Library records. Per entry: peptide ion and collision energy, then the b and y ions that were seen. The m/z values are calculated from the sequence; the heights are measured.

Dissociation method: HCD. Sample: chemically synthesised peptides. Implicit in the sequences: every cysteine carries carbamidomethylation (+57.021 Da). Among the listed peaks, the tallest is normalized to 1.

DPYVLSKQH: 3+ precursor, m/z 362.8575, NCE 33
  156.077, 1.00 (y1)
  213.087, 0.04 (b2)
  284.135, 0.11 (y2)
  306.677, 0.07 (y5 2+)
  356.211, 0.05 (y6 2+)
  376.150, 0.04 (b3)
  412.230, 0.07 (y3)
  437.743, 0.04 (y7 2+)
  499.262, 0.36 (y4)
  612.346, 0.29 (y5)
  711.415, 0.04 (y6)

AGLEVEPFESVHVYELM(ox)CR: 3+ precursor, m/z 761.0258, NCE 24
  129.066, 0.01 (b2)
  175.119, 0.01 (y1)
  242.150, 0.17 (b3)
  335.150, 0.01 (y2)
  371.193, 0.22 (b4)
  470.261, 0.12 (b5)
  482.185, 0.01 (y3)
  562.255, 0.04 (y8 2+)
  595.269, 0.02 (y4)
  599.304, 0.10 (b6)
  611.789, 0.01 (y9 2+)
  655.305, 0.03 (y10 2+)
  696.356, 0.01 (b7)
  719.826, 0.03 (y11 2+)
  724.312, 0.02 (y5)
  793.361, 0.04 (y12 2+)
  841.887, 1.00 (y13 2+)
  887.375, 0.08 (y6)
  906.408, 0.48 (y14 2+)
  955.942, 0.50 (y15 2+)
  972.467, 0.01 (b9)
  986.443, 0.03 (y7)
  1020.464, 0.24 (y16 2+)
  1059.499, 0.01 (b10)
  1077.006, 0.01 (y17 2+)
  1105.516, 0.01 (y18 2+)
  1123.502, 0.07 (y8)
  1158.568, 0.01 (b11)
  1222.571, 0.01 (y9)
  1309.603, 0.01 (y10)
  1438.645, 0.01 (y11)
  1682.766, 0.01 (y13)

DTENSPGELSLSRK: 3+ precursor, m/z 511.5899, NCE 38
  147.113, 0.04 (y1)
  217.082, 0.25 (b2)
  252.169, 0.03 (y4 2+)
  295.685, 0.07 (y5 2+)
  303.214, 0.04 (y2)
  346.124, 0.02 (b3)
  352.227, 0.06 (y6 2+)
  390.246, 0.27 (y3)
  416.748, 0.03 (y7 2+)
  445.259, 0.13 (y8 2+)
  460.167, 0.02 (b4)
  493.785, 1.00 (y9 2+)
  503.330, 0.29 (y4)
  537.301, 0.23 (y10 2+)
  547.199, 0.04 (b5)
  590.362, 0.94 (y5)
  594.323, 0.05 (y11 2+)
  658.844, 0.03 (y12 2+)
  701.274, 0.01 (b7)
  703.446, 0.52 (y6)
  830.316, 0.01 (b8)
  832.489, 0.16 (y7)
  889.510, 0.39 (y8)
  986.563, 0.39 (y9)
  1073.595, 0.05 (y10)
  1187.638, 0.01 (y11)

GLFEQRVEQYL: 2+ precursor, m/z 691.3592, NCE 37
  132.102, 0.36 (y1)
  171.113, 0.30 (b2)
  295.165, 0.66 (y2)
  318.181, 0.19 (b3)
  366.195, 0.01 (b6 2+)
  404.222, 0.02 (y6 2+)
  415.730, 0.01 (b7 2+)
  423.224, 0.02 (y3)
  447.224, 0.07 (b4)
  468.251, 0.03 (y7 2+)
  480.251, 0.01 (b8 2+)
  575.282, 0.04 (b5)
  606.306, 0.02 (y9 2+)
  731.383, 0.55 (b6)
  807.436, 0.21 (y6)
  830.452, 0.14 (b7)
  935.495, 0.46 (y7)
  959.495, 1.00 (b8)
  1064.537, 0.48 (y8)
  1087.553, 0.74 (b9)
  1211.605, 0.36 (y9)
  1250.616, 0.05 (b10)

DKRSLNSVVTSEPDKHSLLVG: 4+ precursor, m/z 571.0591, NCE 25
  175.108, 0.85 (y2)
  244.129, 0.05 (b2)
  244.135, 0.05 (b4 2+)
  288.192, 0.10 (y3)
  377.235, 0.07 (y7 2+)
  450.749, 0.45 (b8 2+)
  483.274, 0.33 (y9 2+)
  500.283, 0.49 (b9 2+)
  523.282, 0.10 (y15 3+)
  547.796, 0.12 (y10 2+)
  550.807, 0.27 (b10 2+)
  552.957, 0.09 (b15 3+)
  591.312, 0.09 (y11 2+)
  594.323, 0.28 (b11 2+)
  598.643, 0.12 (b16 3+)
  627.654, 0.68 (b17 3+)
  641.836, 0.19 (y12 2+)
  658.844, 0.48 (b12 2+)
  665.348, 1.00 (b18 3+)
  691.370, 0.37 (y13 2+)
  703.043, 0.99 (b19 3+)
  714.389, 0.11 (b6)
  784.420, 0.10 (y15 2+)
  900.490, 0.14 (b8)
  940.977, 0.08 (b17 2+)
  965.541, 0.12 (y9)
  999.558, 0.08 (b9)

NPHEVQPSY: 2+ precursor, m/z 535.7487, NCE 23
  182.081, 0.18 (y1)
  212.103, 0.02 (b2)
  269.113, 0.05 (y2)
  289.140, 0.01 (b5 2+)
  349.162, 0.02 (b3)
  353.169, 0.10 (b6 2+)
  366.166, 1.00 (y3)
  401.696, 0.14 (b7 2+)
  430.201, 0.01 (y7 2+)
  445.212, 0.28 (b8 2+)
  478.204, 0.03 (b4)
  478.727, 0.01 (y8 2+)
  577.273, 0.09 (b5)
  705.331, 0.79 (b6)
  802.384, 0.01 (b7)
  859.394, 0.01 (y7)
  889.416, 0.10 (b8)
  956.447, 0.01 (y8)

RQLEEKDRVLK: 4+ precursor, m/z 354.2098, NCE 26
  147.113, 0.25 (y1)
  258.187, 0.03 (y4 2+)
  260.197, 0.06 (y2)
  285.167, 1.00 (b2)
  296.515, 0.17 (y7 3+)
  315.700, 0.12 (y5 2+)
  352.525, 0.04 (b8 3+)
  379.748, 0.23 (y6 2+)
  398.251, 0.58 (b3)
  423.242, 0.09 (b10 3+)
  444.269, 0.35 (y7 2+)
  508.790, 0.20 (y8 2+)
  515.366, 0.05 (y4)
  527.294, 0.37 (b4)
  528.283, 0.10 (b8 2+)
  565.332, 0.04 (y9 2+)
  629.362, 0.03 (y10 2+)
  630.393, 0.16 (y5)
  656.336, 0.06 (b5)
  758.488, 0.05 (y6)

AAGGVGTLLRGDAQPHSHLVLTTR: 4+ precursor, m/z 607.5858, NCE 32
  143.081, 0.21 (b2)
  175.119, 0.06 (y1)
  200.103, 0.02 (b3)
  257.124, 0.08 (b4)
  356.193, 0.02 (b5)
  463.775, 0.02 (y8 2+)
  490.298, 0.02 (y4)
  530.278, 0.05 (b17 3+)
  532.304, 0.02 (y9 2+)
  563.304, 0.02 (y15 3+)
  580.830, 0.17 (y10 2+)
  589.367, 0.06 (y5)
  600.999, 0.02 (y16 3+)
  638.694, 0.02 (y17 3+)
  672.376, 0.06 (y18 3+)
  680.378, 0.09 (y12 2+)
  691.383, 0.50 (y19 3+)
  702.451, 0.05 (y6)
  724.406, 0.11 (y20 3+)
  743.413, 0.19 (y21 3+)
  762.421, 1.00 (y22 3+)
  786.100, 0.14 (y23 3+)
  839.510, 0.07 (y7)
  926.542, 0.11 (y8)
  1160.653, 0.03 (y10)

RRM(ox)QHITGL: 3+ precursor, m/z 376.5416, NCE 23
  132.102, 0.36 (y1)
  189.123, 0.38 (y2)
  290.171, 0.10 (y3)
  363.185, 0.61 (b5 2+)
  419.727, 0.29 (b6 2+)
  470.251, 0.45 (b7 2+)
  498.761, 1.00 (b8 2+)